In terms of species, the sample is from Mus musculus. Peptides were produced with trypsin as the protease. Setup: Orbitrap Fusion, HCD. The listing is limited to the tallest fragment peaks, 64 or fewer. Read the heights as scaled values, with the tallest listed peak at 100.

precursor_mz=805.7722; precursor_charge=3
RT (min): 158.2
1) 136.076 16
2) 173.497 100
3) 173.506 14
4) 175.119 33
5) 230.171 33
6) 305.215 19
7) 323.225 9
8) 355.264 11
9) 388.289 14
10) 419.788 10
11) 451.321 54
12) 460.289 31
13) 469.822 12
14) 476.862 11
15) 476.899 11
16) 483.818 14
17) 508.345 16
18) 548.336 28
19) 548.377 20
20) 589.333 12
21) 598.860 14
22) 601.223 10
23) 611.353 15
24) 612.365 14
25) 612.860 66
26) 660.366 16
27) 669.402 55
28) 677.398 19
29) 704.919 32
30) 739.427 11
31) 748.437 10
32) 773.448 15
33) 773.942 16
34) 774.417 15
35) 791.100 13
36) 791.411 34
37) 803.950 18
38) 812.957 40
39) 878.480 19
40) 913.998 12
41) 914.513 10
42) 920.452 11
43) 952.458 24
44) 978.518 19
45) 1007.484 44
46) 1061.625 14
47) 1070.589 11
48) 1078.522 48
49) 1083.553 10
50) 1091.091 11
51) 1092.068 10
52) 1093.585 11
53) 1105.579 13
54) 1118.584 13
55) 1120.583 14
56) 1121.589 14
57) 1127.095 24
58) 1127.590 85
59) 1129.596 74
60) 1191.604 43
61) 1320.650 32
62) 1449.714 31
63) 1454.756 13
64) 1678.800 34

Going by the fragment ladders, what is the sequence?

The precursor's neutral mass is 2414.295 Da, given m/z 805.7722 and charge 3+.

y fragments, read from the C-terminus, starting with one water and one proton (19.018):
y1 175.119: +156.101 = R
y ion 460.289: +285.170 = unidentified residues
y ion 589.333: +129.044 = E
y ion 660.366: +71.033 = A
y ion 791.411: +131.045 = M
y ion 920.452: +129.041 = E
y ion 1007.484: +87.032 = S
y ion 1078.522: +71.038 = A
y ion 1191.604: +113.082 = L/I
y ion 1320.650: +129.046 = maybe E
y ion 1678.800: +358.150 = unidentified residues
Final y -> MH+: 736.50 = K(+304.21) with the terminal +304.21

Combined: (tmtpro)-K(tmtpro)[358.150][129.046]LASEMAE[285.170]R. These steps give only the mass of each gap. Read L as L or I.

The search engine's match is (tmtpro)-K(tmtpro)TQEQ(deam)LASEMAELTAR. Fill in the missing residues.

358.150 = TQE (calculated 358.149)
129.046 = Q(deam) (calculated 129.043)
285.170 = LTA (calculated 285.169)
The peptide's calculated mass is 2414.297 Da.

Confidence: 99%
Interpreted peaks:
y1+ 175.119
tag ion 305.215
b2++ 419.788
y4+ 460.289
b3++ 483.818
b4++ 548.336
y5+ 589.333
b5++ 612.860
y6+ 660.366
b6++ 669.402
b7++ 704.919
b8-H2O++ 739.427
b8++ 748.437
y7+ 791.411
b9-H2O++ 803.950
b9++ 812.957
b10++ 878.480
b11++ 913.998
y8+ 920.452
b12++ 978.518
y9+ 1007.484
y10+ 1078.522
y11+ 1191.604
y12+ 1320.650
y15+ 1678.800